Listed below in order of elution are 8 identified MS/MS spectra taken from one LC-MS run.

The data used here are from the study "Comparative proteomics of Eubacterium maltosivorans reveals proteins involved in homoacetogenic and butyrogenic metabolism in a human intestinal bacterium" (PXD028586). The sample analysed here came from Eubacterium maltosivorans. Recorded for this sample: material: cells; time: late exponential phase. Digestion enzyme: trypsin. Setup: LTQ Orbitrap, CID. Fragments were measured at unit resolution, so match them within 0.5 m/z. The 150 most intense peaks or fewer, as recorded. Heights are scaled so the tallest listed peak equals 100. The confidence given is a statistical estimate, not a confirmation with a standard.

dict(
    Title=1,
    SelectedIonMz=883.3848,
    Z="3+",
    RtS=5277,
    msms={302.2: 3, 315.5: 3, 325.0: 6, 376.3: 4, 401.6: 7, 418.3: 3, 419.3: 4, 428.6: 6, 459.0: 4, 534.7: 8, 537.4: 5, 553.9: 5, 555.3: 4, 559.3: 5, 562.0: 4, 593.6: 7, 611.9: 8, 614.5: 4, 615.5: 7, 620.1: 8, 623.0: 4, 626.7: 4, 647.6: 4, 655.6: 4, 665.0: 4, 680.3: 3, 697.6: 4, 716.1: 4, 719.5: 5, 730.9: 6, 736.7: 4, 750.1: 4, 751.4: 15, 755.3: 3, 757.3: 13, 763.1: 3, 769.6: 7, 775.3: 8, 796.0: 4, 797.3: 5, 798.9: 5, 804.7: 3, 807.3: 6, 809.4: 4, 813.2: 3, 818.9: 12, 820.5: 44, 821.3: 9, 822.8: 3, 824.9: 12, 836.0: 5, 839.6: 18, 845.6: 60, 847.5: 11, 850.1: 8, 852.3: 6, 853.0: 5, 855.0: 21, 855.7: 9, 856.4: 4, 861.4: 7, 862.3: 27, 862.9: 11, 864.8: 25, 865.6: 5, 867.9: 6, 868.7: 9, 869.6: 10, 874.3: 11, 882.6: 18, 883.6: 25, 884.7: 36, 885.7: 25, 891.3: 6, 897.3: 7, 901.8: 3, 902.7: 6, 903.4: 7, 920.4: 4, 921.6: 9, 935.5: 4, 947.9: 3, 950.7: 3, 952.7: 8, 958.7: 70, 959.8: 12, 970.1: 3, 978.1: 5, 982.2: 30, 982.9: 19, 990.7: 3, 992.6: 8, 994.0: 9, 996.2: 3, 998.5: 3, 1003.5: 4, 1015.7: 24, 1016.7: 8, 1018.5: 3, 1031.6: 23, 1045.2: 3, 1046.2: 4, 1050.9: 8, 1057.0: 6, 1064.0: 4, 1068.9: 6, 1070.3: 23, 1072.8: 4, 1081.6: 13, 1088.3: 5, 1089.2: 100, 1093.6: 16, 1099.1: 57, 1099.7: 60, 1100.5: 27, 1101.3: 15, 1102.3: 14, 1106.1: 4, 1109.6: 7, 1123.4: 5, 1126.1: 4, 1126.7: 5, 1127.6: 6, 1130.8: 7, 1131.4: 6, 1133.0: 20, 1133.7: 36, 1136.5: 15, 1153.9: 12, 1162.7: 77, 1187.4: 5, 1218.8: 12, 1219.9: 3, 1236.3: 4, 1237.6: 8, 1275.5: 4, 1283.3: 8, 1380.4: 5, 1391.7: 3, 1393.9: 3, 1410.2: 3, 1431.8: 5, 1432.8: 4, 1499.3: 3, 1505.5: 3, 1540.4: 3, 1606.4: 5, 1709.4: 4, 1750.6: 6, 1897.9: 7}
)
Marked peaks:
751.4 → y7
921.6 → y9 +GI
1109.6 → y11 +GM
611.9 → y12++ +I
750.1 → y14++ +M[+15.9949]E
836.0 → y16++ +GD
1031.6 → y19++ +M[+15.9949]ED
1089.2 → y20++ +D
1162.7 → y21++ +F
1218.8 → y22++ +I
845.6 → y23+++ +P
1237.6 → b24++
847.5 → y8-NH3
864.8 → b16++ or y24+++
1153.9 → y21-NH3++ or y21-H2O++
Call: GGPIFDM[+15.9949]EDGDM[+15.9949]EIGMGIHGEPGVR
Match probability: 95%
PTMs: oxidation on M7 and oxidation on M12
Precursor error: -1.0 ppm
Order not shown by the fragments: M7-D9, G10-D11, M12-E13, G15-M16, G17-I18, H19-V24

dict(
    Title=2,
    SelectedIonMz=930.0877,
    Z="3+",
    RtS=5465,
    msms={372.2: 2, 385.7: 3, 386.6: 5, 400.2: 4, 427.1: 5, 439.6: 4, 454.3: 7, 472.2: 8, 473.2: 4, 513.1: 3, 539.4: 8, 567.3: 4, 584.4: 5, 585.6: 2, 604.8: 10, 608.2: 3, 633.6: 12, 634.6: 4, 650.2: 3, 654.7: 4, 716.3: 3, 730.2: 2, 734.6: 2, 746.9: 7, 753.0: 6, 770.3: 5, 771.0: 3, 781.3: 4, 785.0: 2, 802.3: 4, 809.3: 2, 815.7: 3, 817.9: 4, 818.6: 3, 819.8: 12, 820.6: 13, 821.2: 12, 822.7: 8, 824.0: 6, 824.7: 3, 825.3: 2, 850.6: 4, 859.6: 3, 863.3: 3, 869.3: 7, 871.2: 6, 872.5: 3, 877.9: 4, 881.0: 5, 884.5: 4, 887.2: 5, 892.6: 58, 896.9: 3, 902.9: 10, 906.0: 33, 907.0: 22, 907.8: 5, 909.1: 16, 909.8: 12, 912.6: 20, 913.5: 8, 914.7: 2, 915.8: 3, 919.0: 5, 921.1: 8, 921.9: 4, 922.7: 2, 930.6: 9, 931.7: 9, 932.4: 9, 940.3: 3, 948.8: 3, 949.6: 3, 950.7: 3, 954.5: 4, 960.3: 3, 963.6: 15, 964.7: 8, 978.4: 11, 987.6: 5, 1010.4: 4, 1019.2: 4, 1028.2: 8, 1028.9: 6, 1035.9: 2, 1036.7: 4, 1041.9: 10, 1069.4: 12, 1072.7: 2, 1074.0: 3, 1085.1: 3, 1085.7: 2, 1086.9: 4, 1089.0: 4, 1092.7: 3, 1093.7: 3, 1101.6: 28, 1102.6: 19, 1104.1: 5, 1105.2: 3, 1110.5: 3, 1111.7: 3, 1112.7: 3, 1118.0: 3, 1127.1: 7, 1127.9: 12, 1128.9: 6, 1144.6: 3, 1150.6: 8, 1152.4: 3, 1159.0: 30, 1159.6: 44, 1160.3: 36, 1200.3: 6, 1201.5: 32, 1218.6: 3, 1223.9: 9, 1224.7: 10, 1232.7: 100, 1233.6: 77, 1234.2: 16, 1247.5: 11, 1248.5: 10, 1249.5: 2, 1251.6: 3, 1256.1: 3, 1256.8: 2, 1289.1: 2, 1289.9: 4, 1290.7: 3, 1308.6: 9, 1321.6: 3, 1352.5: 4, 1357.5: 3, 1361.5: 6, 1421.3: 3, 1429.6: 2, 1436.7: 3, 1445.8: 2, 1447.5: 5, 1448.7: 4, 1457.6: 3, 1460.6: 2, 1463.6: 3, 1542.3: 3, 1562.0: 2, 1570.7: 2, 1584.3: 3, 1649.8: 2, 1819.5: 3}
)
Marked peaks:
584.4 → y5
770.3 → y7 +GE
633.6 → y12++
819.8 → y15++ +MEI
906.0 → y17++ +GD
963.6 → y18++ +D
1028.2 → y19++ +E
1101.6 → y20++ +M[+15.9949]
1159.0 → y21++ +D
1232.7 → y22++ +F
472.2 → b5
863.3 → b8 +DM[+15.9949]E
978.4 → b9 +D
1150.6 → b11 +GD
1247.5 → y12-H2O
932.4 → b18-H2O++
604.8 → y11++ or y17+++
1223.9 → y22-H2O++ or y22-NH3++
1248.5 → y12-H2O 13C
Call: GGPIFDM[+15.9949]EDGDMEIGMGIHGEPGVRR
Match probability: 99%
PTMs: oxidation on M7
Precursor error: -0.1 ppm
Order not shown by the fragments: G1-I4, G10-D11, M12-I14, G15-H19, G20-E21, P22-R26

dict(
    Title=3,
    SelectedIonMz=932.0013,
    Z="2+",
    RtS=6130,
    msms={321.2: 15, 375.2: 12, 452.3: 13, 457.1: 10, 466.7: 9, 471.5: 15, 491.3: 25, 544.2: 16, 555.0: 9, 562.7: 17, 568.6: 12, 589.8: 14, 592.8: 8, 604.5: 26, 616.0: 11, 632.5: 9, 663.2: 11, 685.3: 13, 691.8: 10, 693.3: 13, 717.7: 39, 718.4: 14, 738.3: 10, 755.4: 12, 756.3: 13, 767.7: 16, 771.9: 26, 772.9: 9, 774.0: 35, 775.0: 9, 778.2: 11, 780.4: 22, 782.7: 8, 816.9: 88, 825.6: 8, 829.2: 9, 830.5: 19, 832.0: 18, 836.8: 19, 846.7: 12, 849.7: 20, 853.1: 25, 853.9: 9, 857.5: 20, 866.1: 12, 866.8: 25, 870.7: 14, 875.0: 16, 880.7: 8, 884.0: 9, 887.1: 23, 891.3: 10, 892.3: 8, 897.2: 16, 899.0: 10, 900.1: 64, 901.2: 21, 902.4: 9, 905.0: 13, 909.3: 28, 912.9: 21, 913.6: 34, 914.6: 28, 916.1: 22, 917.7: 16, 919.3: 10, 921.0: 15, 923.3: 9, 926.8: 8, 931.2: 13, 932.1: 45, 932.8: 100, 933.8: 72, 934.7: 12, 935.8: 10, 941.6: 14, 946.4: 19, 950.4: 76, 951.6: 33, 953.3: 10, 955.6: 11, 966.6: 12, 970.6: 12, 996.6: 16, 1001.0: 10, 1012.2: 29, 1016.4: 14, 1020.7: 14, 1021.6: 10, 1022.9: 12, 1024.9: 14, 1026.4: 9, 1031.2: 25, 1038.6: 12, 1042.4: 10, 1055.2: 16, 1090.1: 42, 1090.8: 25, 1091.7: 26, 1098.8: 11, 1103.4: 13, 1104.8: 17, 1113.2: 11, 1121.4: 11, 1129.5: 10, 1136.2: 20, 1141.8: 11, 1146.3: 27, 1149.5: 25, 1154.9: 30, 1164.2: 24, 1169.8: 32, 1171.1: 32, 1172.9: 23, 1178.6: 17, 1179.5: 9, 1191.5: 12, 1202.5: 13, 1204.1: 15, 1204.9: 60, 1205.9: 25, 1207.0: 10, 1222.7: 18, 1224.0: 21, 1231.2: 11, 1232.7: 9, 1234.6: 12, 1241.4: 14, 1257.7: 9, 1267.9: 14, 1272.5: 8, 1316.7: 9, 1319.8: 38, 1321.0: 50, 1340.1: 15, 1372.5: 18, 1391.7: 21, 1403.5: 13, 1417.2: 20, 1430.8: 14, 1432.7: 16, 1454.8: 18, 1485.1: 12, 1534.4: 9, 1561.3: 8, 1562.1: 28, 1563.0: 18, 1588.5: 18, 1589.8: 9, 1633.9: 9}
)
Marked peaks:
491.3 → y4
604.5 → y5 +I
717.7 → y6 +L
1090.8 → y9 +PYI
1204.9 → y10 +N
1319.8 → y11 +D
1562.1 → y13 +EL
870.7 → b8
923.3 → parent-H2O++
1205.9 → y10 13C
1563.0 → y13 13C
Call: MVAELDNPYILITDKK
Match probability: 99%
PTMs: none
Precursor error: +1.1 ppm
Order not shown by the fragments: M1-A3, E4-L5, Y9-I10, T13-K16

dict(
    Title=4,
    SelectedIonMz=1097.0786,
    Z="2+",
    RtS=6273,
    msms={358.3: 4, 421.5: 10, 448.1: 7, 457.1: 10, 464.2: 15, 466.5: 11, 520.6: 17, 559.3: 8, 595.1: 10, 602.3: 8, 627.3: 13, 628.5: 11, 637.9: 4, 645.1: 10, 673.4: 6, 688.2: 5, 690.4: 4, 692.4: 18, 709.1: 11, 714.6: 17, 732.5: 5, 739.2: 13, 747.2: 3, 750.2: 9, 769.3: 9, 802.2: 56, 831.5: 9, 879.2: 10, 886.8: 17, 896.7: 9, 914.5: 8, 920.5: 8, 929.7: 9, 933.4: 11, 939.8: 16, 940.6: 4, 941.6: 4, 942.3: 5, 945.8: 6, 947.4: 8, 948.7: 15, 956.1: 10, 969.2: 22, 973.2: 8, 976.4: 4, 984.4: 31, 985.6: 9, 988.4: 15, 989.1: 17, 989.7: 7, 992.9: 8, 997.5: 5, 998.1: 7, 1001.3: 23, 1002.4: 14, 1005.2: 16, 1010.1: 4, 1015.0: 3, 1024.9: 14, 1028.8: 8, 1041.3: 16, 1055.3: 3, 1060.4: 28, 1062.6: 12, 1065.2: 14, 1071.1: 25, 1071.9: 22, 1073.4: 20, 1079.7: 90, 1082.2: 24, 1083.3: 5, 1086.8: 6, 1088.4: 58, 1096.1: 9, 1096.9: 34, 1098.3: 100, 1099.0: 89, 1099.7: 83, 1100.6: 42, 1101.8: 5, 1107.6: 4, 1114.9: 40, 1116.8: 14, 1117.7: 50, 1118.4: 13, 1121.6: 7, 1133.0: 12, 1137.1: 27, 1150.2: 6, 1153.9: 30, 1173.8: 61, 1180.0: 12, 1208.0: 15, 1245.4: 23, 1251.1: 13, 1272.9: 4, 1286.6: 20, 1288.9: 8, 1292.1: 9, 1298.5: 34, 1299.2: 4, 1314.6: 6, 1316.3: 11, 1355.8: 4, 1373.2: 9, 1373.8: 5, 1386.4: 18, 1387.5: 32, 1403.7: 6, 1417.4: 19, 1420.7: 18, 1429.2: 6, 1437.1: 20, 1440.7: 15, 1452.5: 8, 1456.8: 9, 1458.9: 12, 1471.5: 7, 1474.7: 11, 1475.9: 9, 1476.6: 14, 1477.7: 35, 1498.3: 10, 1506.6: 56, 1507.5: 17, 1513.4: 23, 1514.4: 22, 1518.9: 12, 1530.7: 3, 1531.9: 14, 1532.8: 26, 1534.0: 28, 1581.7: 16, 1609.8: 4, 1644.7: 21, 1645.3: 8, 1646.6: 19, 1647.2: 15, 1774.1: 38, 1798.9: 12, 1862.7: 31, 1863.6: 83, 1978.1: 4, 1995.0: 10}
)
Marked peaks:
559.3 → y5
1060.4 → y9
1173.8 → y10 +L
1286.6 → y11 +L
1474.7 → y13 +TS
1531.9 → y14 +G
1644.7 → y15 +I
1774.1 → y16 +E
997.5 → y18++ +GY
1506.6 → b14
1862.7 → b17 +KID
914.5 → y8-NH3
1355.8 → y12-H2O
645.1 → b6-NH3
1245.4 → b12-NH3
879.2 → a9
802.2 → y7 or b8-H2O
1088.4 → parent-H2O++
1507.5 → b14 13C
Call: AQGYEIGTSLLEEDKIDLAK
Match probability: 90%
PTMs: none
Precursor error: +9.8 ppm
Order not shown by the fragments: A1-Q2, G3-Y4, T8-S9, E12-D14, I16-D17, L18-K20

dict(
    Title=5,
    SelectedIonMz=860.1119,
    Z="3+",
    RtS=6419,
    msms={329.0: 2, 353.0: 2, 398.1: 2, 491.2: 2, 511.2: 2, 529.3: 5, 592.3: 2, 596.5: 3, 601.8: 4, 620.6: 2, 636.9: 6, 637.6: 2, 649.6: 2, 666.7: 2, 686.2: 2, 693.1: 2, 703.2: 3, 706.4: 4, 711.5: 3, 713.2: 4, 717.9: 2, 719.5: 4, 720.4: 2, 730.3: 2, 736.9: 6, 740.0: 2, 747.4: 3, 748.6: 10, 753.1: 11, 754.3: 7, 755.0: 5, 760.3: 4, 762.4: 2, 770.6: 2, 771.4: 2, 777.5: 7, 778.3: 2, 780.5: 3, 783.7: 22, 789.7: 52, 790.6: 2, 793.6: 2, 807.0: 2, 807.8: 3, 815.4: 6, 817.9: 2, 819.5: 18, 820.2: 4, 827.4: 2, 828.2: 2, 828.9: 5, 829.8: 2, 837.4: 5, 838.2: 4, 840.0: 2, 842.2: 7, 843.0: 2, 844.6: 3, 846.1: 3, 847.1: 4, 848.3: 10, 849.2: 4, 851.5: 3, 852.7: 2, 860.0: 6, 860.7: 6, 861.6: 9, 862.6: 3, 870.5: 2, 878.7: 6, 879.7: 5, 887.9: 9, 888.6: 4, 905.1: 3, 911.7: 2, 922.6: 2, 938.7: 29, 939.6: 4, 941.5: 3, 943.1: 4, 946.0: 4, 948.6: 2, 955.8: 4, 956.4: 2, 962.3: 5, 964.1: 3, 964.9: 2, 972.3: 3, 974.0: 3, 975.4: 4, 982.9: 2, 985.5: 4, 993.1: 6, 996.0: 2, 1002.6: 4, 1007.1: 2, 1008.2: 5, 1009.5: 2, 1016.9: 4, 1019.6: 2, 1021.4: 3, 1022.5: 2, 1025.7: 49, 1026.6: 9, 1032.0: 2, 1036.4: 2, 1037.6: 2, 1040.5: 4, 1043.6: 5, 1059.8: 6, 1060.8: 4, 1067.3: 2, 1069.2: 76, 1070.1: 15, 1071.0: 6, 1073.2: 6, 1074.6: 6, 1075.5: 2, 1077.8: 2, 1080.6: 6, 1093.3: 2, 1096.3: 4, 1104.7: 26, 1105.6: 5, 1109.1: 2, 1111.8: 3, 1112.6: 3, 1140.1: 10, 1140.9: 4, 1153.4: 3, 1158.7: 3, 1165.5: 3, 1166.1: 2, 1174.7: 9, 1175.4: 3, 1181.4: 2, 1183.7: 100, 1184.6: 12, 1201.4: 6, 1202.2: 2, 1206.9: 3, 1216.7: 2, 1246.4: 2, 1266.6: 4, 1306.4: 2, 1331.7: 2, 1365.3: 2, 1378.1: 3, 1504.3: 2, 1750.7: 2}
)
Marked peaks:
636.9 → y12++
780.5 → y14++ +C[+71.0371]L
938.7 → y17++ +TTN
1025.7 → y18++ +C[+71.0371]
1069.2 → y19++ +S
1140.1 → y21++ +AA
1183.7 → y22++ +S
789.7 → y22+++
529.3 → b6
1174.7 → y22-H2O++
783.7 → y22-H2O+++
887.9 → y16++ or b17-H2O++
1104.7 → y10 or y20++
Call: VISAASC[+71.0371]TTNC[+71.0371]LAPMADTLNKLAK
Match probability: 99%
PTMs: propionamide on C7 and propionamide on C11
Precursor error: +6.7 ppm
Order not shown by the fragments: V1-I2, T8-N10, C11-L12, A13-K24

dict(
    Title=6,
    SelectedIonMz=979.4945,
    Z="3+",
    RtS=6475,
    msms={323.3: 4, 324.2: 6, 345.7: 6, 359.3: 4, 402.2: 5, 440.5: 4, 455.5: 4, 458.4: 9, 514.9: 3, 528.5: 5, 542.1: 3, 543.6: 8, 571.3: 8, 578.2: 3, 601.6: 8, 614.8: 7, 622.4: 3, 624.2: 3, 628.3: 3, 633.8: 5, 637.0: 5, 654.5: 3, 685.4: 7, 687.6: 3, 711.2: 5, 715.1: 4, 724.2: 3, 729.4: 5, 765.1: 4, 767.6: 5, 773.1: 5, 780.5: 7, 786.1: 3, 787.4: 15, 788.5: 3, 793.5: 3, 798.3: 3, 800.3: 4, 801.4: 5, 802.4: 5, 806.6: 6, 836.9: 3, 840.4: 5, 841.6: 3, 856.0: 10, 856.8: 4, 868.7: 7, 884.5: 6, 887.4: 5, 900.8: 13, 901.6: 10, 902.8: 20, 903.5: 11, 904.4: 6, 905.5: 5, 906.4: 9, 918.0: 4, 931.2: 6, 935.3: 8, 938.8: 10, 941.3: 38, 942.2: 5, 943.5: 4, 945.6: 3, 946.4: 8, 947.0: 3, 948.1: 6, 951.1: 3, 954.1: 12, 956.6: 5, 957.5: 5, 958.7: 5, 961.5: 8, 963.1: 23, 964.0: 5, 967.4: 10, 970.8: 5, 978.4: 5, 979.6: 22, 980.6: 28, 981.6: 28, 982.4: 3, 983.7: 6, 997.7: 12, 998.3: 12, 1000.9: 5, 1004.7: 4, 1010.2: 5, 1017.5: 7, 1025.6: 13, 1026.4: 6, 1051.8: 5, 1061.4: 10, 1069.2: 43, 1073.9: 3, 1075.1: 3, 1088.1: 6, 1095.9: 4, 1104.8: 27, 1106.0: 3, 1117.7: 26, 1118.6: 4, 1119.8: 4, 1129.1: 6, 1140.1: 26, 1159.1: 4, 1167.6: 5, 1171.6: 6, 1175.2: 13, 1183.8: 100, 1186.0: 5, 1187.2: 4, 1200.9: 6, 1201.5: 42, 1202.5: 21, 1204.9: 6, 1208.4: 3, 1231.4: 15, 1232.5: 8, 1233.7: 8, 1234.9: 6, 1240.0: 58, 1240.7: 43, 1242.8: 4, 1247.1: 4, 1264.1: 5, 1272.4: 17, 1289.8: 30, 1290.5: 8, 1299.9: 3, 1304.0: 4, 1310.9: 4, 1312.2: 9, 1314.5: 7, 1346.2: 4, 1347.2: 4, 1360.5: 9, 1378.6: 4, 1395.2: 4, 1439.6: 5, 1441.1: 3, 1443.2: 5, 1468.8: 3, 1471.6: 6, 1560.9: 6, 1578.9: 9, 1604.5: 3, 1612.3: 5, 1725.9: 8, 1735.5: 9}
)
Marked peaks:
787.4 → y7
1201.5 → y11
938.8 → y17++
1025.6 → y18++ +C[+71.0371]
1069.2 → y19++ +S
1140.1 → y21++ +AA
1183.8 → y22++ +S
1289.8 → y24++ +VI
941.3 → y26+++ +DK
458.4 → b4
571.3 → b5 +I
800.3 → b8 +SAA
887.4 → b9 +S
1061.4 → b10 +C[+71.0371]
1735.5 → b16
902.8 → y25+++ or y8
1104.8 → y20++ or y10
1240.0 → y23++ or b23++
1360.5 → b25++ or b13-NH3
788.5 → y7 13C
1202.5 → y11 13C
Call: DDKVISAASC[+71.0371]TTNC[+71.0371]LAPMADTLNKLAK
Match probability: 99%
PTMs: propionamide on C10 and propionamide on C14
Precursor error: +5.6 ppm
Order not shown by the fragments: D2-K3, T11-A16, P17-D20, T21-K27

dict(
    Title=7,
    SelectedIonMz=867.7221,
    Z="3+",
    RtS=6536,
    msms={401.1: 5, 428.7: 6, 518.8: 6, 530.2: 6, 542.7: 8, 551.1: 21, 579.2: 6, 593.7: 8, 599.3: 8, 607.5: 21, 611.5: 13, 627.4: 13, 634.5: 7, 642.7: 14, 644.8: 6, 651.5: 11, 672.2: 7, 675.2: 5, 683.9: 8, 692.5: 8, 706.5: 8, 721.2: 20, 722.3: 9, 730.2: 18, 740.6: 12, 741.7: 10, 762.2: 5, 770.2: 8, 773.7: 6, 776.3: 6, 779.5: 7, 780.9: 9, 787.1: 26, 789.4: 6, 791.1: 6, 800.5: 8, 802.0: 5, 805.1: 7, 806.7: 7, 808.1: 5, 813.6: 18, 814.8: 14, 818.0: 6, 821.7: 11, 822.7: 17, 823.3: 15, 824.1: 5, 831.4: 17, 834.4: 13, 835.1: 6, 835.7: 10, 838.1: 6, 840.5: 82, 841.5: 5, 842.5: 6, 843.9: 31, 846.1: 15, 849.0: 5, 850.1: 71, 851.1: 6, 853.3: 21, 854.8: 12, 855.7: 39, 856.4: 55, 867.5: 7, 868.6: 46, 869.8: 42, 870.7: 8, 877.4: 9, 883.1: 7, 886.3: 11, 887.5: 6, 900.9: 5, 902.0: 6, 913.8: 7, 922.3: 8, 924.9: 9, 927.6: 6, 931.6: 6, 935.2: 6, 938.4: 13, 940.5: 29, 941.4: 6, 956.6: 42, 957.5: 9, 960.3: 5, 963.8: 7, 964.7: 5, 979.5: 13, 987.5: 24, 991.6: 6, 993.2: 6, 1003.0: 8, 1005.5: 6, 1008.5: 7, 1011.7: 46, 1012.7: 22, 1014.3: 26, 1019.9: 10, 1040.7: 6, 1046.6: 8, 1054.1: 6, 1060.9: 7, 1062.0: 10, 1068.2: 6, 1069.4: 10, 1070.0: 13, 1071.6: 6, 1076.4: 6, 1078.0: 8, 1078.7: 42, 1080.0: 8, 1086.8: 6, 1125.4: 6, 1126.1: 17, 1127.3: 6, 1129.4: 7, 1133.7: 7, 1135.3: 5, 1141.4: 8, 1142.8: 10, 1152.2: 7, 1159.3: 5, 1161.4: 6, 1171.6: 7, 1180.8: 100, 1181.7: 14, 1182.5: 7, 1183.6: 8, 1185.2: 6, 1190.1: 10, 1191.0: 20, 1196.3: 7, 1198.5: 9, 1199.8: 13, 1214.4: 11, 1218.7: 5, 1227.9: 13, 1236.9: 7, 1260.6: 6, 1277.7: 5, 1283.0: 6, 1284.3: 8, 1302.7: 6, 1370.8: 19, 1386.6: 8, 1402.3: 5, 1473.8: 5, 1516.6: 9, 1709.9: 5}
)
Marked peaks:
611.5 → y5
740.6 → y6 +E
853.3 → y7 +L
940.5 → y8 +S
1011.7 → y9 +A
642.7 → y13++
1370.8 → y14 +S
854.8 → y17++ +SHI
956.6 → y19++ +GM[+15.9949]
1014.3 → y20++ +D
1078.7 → y21++ +E
1152.2 → y22++ +F
1180.8 → y23++ +G
831.4 → b17++
931.6 → b19++ +SL
1199.8 → b23++
877.4 → b8-NH3
787.1 → b16-H2O++
822.7 → b17-H2O++
1126.1 → b22-H2O++
941.4 → y8 13C
1012.7 → y9 13C
Call: QLGFEDGM[+15.9949]SHISTGGGASLEFMEGK
Match probability: 99%
PTMs: oxidation on M8
Precursor error: -3.0 ppm
Order not shown by the fragments: Q1-L2, G7-M8, S9-I11, T13-G16, F21-E23, G24-K25

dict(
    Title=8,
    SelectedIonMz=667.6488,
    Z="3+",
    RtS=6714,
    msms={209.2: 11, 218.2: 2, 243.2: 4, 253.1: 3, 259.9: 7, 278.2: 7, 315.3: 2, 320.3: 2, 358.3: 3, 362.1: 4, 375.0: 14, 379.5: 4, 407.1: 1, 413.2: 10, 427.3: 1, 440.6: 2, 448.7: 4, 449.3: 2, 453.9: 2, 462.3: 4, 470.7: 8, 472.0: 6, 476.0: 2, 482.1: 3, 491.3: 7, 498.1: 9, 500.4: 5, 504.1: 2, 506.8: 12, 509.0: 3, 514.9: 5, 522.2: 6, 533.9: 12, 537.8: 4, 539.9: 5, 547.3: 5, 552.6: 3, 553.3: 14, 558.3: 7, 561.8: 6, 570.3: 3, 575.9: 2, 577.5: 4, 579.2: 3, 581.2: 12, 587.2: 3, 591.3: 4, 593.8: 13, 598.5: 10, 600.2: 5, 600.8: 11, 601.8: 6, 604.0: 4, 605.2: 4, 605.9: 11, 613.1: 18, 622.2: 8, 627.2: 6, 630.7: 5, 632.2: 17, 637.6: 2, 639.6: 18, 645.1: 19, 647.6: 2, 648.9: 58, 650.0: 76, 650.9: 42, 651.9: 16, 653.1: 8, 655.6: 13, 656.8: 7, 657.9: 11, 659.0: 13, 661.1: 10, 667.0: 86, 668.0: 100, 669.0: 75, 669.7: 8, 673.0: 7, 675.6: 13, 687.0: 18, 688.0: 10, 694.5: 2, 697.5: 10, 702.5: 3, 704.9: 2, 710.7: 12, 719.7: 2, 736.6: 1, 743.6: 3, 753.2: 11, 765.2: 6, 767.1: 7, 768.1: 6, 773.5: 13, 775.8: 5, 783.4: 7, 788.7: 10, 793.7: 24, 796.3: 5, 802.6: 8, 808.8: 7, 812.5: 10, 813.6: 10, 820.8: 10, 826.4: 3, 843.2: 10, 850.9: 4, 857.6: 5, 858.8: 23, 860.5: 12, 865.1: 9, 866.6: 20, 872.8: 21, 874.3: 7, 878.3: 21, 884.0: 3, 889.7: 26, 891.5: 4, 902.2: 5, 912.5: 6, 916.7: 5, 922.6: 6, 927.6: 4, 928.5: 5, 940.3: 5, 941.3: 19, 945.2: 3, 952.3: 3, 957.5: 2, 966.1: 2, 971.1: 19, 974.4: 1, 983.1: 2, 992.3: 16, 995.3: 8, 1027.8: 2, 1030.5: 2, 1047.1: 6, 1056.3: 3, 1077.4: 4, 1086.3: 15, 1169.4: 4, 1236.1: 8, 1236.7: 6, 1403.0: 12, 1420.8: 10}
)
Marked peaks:
581.2 → y5
604.0 → y11++
632.2 → b6
995.3 → b9 +YEA
498.1 → b9++
675.6 → b12++ +IQL
1420.8 → b13 +A
710.7 → b13++
558.3 → b5-NH3
783.4 → b14-H2O++
820.8 → b15++ or y15++
878.3 → b16++ or y16++
Call: NMDVDGYEAIQLAYGDVK
Match probability: 90%
PTMs: none
Precursor error: +2.4 ppm
Order not shown by the fragments: N1-G6, E8-A9, I10-L12, Y14-K18